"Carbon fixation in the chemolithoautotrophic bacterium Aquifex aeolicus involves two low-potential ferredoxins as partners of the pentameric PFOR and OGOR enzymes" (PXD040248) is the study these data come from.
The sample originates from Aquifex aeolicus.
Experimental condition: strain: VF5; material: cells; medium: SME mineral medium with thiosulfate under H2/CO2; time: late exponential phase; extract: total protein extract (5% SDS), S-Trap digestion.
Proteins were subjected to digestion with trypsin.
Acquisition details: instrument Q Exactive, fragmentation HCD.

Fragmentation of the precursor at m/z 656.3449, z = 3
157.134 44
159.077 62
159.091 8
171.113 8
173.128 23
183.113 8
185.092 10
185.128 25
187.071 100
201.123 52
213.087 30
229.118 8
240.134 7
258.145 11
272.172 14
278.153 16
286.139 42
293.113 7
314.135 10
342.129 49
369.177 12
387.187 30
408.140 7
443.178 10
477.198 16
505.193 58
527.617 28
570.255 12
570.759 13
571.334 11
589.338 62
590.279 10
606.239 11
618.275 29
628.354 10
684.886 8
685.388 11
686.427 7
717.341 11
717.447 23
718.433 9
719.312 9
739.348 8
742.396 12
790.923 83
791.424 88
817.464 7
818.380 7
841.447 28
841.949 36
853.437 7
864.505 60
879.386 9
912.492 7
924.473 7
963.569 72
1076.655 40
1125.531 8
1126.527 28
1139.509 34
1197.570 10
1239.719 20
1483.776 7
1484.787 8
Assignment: GEVTPDEYIVFKPTLMK (confidence 99%)
Modifications: none; Elemental formula: C91H143N19O27S; Bond coverage: 11 of 16; From protein: Phosphoenolpyruvate synthase (ppsA, O67899); Neutral mass: 1966.013 Da
Fragment matches: 159.077: a2; 173.128: internal VT-CO; 183.113: internal VT-H2O; 185.092: internal PD-CO; 187.071: b2; 201.123: internal VT; 213.087: internal PD; 229.118: internal EV; 258.145: a3; 278.153: y2; 286.139: b3; 293.113: internal EY; 314.135: internal TPD; 342.129: internal PDE; 369.177: b4-H2O; 387.187: b4; 408.140: internal DEY; 443.178: internal TPDE; 505.193: internal PDEY; 571.334: y5-H2O; 589.338: y5; 618.275: internal PDEYI; 684.886: y11²⁺; 685.388: y11²⁺+i; 717.341: internal PDEYIV; 742.396: y12²⁺; 790.923: y13²⁺; 791.424: y13²⁺+i; 841.447: y14²⁺; 841.949: y14²⁺+i; 864.505: y7; 963.569: y8; 1076.655: y9; 1239.719: y10; 1483.776: y12; 1484.787: y12+i